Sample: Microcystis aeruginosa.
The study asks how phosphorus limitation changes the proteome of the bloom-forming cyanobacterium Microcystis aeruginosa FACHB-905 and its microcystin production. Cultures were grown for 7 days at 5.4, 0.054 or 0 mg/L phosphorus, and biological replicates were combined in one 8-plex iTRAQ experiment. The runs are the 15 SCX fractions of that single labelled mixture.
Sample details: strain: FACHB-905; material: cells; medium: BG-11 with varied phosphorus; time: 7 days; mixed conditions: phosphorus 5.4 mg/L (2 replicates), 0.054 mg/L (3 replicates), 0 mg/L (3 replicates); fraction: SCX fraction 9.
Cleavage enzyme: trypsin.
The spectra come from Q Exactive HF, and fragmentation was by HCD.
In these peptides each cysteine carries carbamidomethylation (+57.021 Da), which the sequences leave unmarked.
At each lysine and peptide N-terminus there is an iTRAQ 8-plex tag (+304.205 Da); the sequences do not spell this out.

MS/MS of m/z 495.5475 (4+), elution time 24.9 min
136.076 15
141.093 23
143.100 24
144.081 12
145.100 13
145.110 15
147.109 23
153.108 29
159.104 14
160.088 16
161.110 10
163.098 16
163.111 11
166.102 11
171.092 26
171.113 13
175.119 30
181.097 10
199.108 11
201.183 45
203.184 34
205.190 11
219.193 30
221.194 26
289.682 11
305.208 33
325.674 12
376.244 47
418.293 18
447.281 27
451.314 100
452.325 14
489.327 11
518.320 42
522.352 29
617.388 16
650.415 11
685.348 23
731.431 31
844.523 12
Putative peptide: AAAVNIVPTSTGAAK
Estimated confidence: confident
PTMs: only the fixed ones | Precursor error: -3.2 ppm | Share of listed intensity explained: 38% | Cleavages seen: 9 of 14 | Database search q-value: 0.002 | Source protein: Glyceraldehyde-3-phosphate dehydrogenase (MAE_25030, B0JHH3) | Taxon: Microcystis aeruginosa | Precursor neutral mass: 1978.161 Da | Stretches of unproven order: V7-T11, G12-A13
Peak annotations: 451.314 is y1, 376.244 is b1, 518.320 is b3, 305.208 is intact tag, 731.431 is b5, 522.352 is y2, 447.281 is b2, 617.388 is b4, 844.523 is b6, 650.415 is y4